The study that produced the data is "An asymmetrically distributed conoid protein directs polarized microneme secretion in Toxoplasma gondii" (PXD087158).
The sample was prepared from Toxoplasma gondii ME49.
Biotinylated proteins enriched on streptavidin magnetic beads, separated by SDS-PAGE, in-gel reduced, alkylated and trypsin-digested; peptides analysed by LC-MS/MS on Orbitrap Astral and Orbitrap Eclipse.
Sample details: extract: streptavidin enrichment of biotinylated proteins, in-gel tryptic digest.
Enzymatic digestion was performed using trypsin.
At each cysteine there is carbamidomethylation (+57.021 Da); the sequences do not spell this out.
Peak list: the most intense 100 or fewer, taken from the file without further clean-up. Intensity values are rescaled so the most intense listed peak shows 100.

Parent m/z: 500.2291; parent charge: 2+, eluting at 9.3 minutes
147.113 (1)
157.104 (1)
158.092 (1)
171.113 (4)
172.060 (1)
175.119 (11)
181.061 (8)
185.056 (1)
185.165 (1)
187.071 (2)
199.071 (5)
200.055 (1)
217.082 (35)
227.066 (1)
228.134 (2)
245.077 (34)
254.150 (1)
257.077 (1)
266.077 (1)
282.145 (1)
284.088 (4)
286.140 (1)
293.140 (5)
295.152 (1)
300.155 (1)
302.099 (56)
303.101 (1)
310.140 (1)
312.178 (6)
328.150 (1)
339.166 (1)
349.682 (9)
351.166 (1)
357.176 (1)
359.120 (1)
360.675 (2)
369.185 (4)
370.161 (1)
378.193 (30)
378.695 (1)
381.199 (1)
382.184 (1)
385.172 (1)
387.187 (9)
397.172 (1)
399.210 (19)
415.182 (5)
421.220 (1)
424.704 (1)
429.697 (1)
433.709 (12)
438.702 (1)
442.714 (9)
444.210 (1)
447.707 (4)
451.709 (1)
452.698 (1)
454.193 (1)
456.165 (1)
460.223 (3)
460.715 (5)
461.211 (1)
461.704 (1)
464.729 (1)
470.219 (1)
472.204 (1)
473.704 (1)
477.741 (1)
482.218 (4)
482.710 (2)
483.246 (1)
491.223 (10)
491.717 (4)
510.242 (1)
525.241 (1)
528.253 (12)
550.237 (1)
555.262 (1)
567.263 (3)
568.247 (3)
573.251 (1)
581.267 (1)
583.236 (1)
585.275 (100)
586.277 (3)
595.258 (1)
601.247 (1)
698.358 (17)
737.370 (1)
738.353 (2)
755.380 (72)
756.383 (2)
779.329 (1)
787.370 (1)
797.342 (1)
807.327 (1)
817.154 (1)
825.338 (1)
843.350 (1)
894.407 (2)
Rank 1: DEGLGESHR (confidence 0.99)
PTMs: none | Theoretical neutral mass: 998.4417 Da | Precursor mass error: +1.9 ppm | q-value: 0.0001 | Protein match: Acetyl-CoA carboxylase ACC1 (ACC1, S8FE00) | Location: 1398-1406 | Precursor neutral mass: 998.444 Da
Fragment ions:
- 158.09: y1-NH3
- 171.11: GL internal
- 175.12: y1
- 187.07: EG internal
- 217.08: a2
- 227.07: b2-H2O
- 228.13: GLG internal
- 245.08: b2
- 282.15: EGL-H2O internal
- 284.09: b3-H2O
- 293.14: y5++
- 295.15: y2-NH3
- 300.16: EGL internal
- 302.10: b3
- 303.10: b3 isotope
- 312.18: y2
- 349.68: y6++
- 357.18: EGLG internal
- 369.19: y7-H2O++
- 378.19: y7++
- 378.70: y7++ isotope
- 381.20: y3-H2O
- 382.18: y3-NH3
- 387.19: a4
- 397.17: b4-H2O
- 399.21: y3
- 415.18: b4
- 433.71: y8-H2O++
- 442.71: y8++
- 444.21: a5
- 454.19: b5-H2O
- 472.20: b5
- 491.22: parent-H2O++
- 491.72: parent-NH3++
- 510.24: y4-H2O
- 528.25: y4
- 567.26: y5-H2O
- 568.25: y5-NH3
- 573.25: a6
- 583.24: b6-H2O
- 585.28: y5
- 586.28: y5 isotope
- 601.25: b6
- 698.36: y6
- 737.37: y7-H2O
- 738.35: y7-NH3
- 755.38: y7
- 756.38: y7 isotope
- 797.34: a8
- 807.33: b8-H2O
- 825.34: b8